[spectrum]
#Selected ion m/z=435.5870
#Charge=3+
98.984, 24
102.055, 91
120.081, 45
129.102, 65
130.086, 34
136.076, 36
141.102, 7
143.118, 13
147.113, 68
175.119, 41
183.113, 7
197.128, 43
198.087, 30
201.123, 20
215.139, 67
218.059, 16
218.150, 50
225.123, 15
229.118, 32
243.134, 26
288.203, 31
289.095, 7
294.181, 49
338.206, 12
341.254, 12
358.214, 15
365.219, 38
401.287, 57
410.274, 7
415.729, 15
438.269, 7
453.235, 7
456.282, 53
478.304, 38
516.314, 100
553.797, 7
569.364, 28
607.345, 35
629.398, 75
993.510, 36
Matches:
1. KVLDLEELAFK 99%
PTMs: none
Formula: C61H101N13O18
Calculated mass: 1303.7388 Da
Explained intensity: 42%
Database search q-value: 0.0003
From protein: U5 small nuclear ribonucleoprotein 200 kDa helicase (NEMVEDRAFT_v1g158557, A7RH22)
Protein positions: 405-415
Stretches of unproven order: K1-L3
Labelled peaks: 102.055 -> immonium E; 120.081 -> immonium F; 129.102 -> y1-H2O+; 130.086 -> y1-NH3+; 147.113 -> y1+; 183.113 -> y3++; 294.181 -> y2+; 341.254 -> b3+; 365.219 -> y3+; 438.269 -> b4-H2O+; 456.282 -> b4+; 478.304 -> y4+; 569.364 -> b5+; 607.345 -> y5+

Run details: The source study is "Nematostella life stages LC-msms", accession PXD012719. The sample comes from Nematostella vectensis. Eggs dejellied with cysteine; lysis in 8 M urea/ammonium bicarbonate, DTT/iodoacetamide, trypsin digestion, C18 StageTip desalting; nanoUHPLC 180-min gradient on 50 cm PepMap C18, Q Exactive Plus, data-dependent top-15 HCD. The protease here was trypsin. Peaks come from MaxQuant's processed lists, in which most multiply charged fragments are given as 1+.